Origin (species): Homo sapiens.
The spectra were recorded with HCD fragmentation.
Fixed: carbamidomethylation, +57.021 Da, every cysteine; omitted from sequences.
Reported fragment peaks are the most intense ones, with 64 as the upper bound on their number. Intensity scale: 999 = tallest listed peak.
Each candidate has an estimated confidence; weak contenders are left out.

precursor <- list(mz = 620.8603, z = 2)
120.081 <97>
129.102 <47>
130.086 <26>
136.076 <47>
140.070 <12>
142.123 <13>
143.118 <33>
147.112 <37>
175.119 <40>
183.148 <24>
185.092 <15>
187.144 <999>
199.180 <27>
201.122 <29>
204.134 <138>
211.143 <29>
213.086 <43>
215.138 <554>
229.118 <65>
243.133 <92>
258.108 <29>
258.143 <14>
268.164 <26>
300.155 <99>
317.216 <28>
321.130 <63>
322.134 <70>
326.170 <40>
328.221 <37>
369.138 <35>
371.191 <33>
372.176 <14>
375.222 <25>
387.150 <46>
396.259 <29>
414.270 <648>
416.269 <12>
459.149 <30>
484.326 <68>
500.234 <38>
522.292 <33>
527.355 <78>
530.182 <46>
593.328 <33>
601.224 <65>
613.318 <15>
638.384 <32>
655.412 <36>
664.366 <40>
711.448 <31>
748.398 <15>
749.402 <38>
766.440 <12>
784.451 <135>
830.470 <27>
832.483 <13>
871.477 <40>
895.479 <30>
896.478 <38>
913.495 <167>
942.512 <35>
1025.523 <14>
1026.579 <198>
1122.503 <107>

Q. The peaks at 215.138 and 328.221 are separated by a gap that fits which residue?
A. The difference is 113.083, which corresponds to leucine or isoleucine (L/I), residue mass 113.084.

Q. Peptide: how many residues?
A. 11 residues.

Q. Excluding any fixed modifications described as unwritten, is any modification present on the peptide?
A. No reportable modification.

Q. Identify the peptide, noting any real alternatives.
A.
1. TLLEEQLPLGK	99%

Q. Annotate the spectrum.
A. a(2) (187.144), y(4) (414.270), b(2) (215.138), y(9) (1026.579), y(8) (913.495), y(2) (204.134), y(7) (784.451), internal-LE (243.133), y(5) (527.355), y(1)-H2O (129.102), internal-EEQ (387.150), internal-LEEQ (500.234), y(8)-NH3 (896.478), b(3) (328.221), y(1) (147.112), y(6) (655.412), internal-EEQ-H2O (369.138), internal-EQL (371.191), y(6)-NH3 (638.384), y(8)-H2O (895.479), internal-LP (211.143), y(4)-H2O (396.259), internal-EQ (258.108), y(3) (317.216), y(1)-NH3 (130.086), internal-PLG (268.164), internal-LP-CO (183.148), internal-LEE (372.176), y(7)-H2O (766.440)

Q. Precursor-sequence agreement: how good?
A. With a calculated m/z of 620.8610, the error comes to -1.1 ppm.

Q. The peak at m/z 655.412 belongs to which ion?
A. m/z: 655.412 | Ion: y(6) | Description: the last 6 residues (QLPLGK), charge 1+

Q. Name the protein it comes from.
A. Programmed cell death 1 ligand 2 (PDCD1LG2, Q9BQ51), residues 74 to 84.